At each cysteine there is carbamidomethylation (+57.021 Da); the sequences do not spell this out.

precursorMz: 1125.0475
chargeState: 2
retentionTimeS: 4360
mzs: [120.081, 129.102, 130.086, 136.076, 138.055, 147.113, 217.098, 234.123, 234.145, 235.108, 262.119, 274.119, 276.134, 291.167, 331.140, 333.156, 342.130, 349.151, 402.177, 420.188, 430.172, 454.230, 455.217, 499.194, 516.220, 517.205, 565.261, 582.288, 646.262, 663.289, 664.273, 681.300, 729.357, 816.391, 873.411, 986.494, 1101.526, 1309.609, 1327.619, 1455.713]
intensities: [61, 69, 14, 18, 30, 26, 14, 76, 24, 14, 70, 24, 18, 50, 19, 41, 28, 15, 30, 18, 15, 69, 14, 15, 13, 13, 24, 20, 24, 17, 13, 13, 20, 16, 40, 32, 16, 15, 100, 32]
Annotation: 147.113 is y1 +K, 234.145 is y2 +S, 291.167 is y3 +G, 454.230 is y4 +Y, 582.288 is y5 +Q, 729.357 is y6 +F, 816.391 is y7 +S, 873.411 is y8 +G, 986.494 is y9 +I, 1101.526 is y10 +D, 1327.619 is y12 +PE, 1455.713 is y13 +K, 262.119 is b2 +NF, 333.156 is b3 +A, 681.300 is b7, 129.102 is y1-H2O, 130.086 is y1-NH3, 565.261 is y5-NH3, 1309.609 is y12-H2O, 430.172 is b5-NH3, 516.220 is b6-H2O, 517.205 is b6-NH3, 663.289 is b7-H2O, 664.273 is b7-NH3, 234.123 is a2, 217.098 is int. SF-H2O, 235.108 is int. SF, 276.134 is int. FQ, 342.130 is int. PED, 349.151 is int. QYG, 420.188 is int. GSFQ, 455.217 is int. PEDI, 120.081 is immonium F, 136.076 is immonium Y
Putative peptide: NFAGGSFIKPEDIGSFQYGSK, almost certain, 99%
PTMs: none
Precursor mass error: +0.2 ppm
Intensity explained: 88%
Bonds covered: 15 of 20
Protein match: TldD/PmbA family protein (TDE_2406, Q73JL2)
Protein's organism: Treponema denticola

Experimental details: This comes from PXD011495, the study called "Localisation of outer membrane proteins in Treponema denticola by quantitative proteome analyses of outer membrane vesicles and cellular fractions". The biological source of the sample is Treponema denticola ATCC 35405. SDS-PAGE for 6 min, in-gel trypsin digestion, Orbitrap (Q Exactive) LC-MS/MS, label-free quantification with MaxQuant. Recorded for this sample: strain: ATCC 35405. Protein cleavage by trypsin. The instrument was Q Exactive, and the fragmentation method was HCD.